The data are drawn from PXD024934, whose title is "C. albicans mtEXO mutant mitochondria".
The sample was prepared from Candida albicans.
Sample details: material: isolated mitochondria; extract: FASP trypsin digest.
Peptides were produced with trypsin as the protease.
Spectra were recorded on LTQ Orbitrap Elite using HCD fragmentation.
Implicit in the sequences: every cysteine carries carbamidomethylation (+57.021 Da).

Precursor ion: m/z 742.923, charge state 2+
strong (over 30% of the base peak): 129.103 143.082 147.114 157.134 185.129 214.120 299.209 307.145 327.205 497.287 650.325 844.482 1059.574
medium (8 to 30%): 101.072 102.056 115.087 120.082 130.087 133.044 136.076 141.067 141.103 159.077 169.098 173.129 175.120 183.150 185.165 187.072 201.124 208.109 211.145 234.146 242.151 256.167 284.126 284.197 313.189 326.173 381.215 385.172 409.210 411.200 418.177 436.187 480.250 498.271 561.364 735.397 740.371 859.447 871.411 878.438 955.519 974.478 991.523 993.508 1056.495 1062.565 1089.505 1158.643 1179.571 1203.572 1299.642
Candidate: AAAIVSQPADTLLSK [high, 99%]
Molecular formula: C65H113N17O22 | Intensity explained: 38% | Bond coverage: 8 of 14 | Protein's organism: Candida albicans | Measured neutral mass: 1483.831 Da | Termini: one end was not made by the enzyme
Annotated peaks:
- 101.072: imm. Q
- 115.087: a2
- 129.103: y1-H2O
- 130.087: y1-NH3
- 143.082: b2
- 147.114: y1
- 214.120: b3
- 234.146: y2
- 256.167: internal-AAI
- 284.126: internal-PAD
- 284.197: internal-AIV
- 299.209: a4
- 327.205: b4
- 385.172: internal-PADT
- 561.364: y5
- 844.482: y8
- 955.519: y9-NH3
- 1059.574: y10
- 1158.643: y11